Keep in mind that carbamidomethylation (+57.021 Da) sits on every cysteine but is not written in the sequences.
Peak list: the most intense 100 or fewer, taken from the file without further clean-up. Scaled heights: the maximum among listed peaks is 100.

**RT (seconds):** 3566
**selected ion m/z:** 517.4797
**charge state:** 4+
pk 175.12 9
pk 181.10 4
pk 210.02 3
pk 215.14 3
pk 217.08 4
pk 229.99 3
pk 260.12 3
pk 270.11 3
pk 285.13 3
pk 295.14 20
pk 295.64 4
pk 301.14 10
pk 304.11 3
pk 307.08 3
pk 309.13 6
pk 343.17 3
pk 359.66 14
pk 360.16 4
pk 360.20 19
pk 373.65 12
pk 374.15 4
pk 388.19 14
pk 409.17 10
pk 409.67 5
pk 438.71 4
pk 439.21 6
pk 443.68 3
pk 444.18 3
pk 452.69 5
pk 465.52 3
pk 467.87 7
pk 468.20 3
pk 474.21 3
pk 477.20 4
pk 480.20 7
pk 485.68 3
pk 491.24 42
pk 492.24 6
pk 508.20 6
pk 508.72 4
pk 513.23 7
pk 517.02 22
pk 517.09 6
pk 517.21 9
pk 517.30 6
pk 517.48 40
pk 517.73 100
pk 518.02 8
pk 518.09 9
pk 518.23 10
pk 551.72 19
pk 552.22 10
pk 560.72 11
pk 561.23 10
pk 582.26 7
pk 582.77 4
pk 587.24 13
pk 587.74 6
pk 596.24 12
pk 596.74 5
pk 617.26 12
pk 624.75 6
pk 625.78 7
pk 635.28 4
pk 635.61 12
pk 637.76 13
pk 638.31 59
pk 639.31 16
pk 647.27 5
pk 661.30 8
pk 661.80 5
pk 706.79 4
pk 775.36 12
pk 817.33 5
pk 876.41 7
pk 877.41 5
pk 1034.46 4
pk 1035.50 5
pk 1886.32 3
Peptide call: YCRHEASESATHFMGQR (0.99)
Mods: only the fixed ones; Mass error: +2.4 ppm; Matched intensity: 59%
Fragment matches:
y1: 175.12
internal SE: 217.08
internal HF: 285.13
internal SES: 304.11
b4^2: 309.13
y3-NH3: 343.17
y3: 360.20
b5^2: 373.65
b5^2 iso1: 374.15
y6^2: 388.19
b6^2: 409.17
b6^2 iso1: 409.67
y7^2: 438.71
b7-H2O^2: 443.68
b7^2: 452.69
y4-NH3: 474.21
b12^3: 477.20
b3: 480.20
y4: 491.24
y4 iso1: 492.24
b8-H2O^2: 508.20
parent^4: 517.48
b9-H2O^2: 551.72
b9-H2O^2 iso1: 552.22
b9^2: 560.72
b9^2 iso1: 561.23
y10^2: 582.26
y10^2 iso1: 582.77
b10-H2O^2: 587.24
b10-H2O^2 iso1: 587.74
b10^2: 596.24
b10^2 iso1: 596.74
b4: 617.26
y11^2: 625.78
y16^3: 635.28
b11-H2O^2: 637.76
y5: 638.31
y5 iso1: 639.31
y12^2: 661.30
y12^2 iso1: 661.80
b12-NH3^2: 706.79
y6: 775.36
b6: 817.33
y7: 876.41

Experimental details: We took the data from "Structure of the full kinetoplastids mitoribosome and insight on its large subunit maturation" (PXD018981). The study covers Leishmania tarentolae and Trypanosoma cruzi cruzi. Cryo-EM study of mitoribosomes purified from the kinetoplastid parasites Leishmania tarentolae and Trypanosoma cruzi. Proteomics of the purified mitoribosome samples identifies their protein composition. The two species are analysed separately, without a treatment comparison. Digestion of the proteins employed trypsin. Mass spectrometer used: Q Exactive.